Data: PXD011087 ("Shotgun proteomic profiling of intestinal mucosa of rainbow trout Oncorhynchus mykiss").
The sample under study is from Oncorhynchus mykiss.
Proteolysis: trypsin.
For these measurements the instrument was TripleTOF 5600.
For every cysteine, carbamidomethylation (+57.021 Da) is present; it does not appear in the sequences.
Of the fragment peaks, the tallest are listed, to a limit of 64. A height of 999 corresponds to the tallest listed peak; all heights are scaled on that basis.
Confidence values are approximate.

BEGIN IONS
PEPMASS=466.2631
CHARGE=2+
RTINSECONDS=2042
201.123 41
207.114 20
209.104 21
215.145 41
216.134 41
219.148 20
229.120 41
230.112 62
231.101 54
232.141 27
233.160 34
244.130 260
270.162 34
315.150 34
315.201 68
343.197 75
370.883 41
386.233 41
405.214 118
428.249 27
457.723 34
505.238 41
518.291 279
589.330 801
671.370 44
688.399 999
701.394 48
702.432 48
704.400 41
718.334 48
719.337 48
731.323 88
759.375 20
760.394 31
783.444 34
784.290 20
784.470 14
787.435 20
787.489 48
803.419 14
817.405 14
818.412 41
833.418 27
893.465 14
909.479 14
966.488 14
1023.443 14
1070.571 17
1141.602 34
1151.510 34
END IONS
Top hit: SGVVALTER
Chance of being right: 99%
Calculated mass: 930.5134 Da; Error: -1.9 ppm; Bond coverage: 4 of 8; Precursor neutral mass: 930.512 Da; Order taken from the database: S1-V3, T7-R9
Matched peaks:
| m/z | ion |
|---|---|
| 216.134 | a3 |
| 244.130 | b3 |
| 315.201 | a4 |
| 343.197 | b4 |
| 405.214 | y3 |
| 518.291 | y4 |
| 589.330 | y5 |
| 671.370 | y6-NH3 |
| 688.399 | y6 |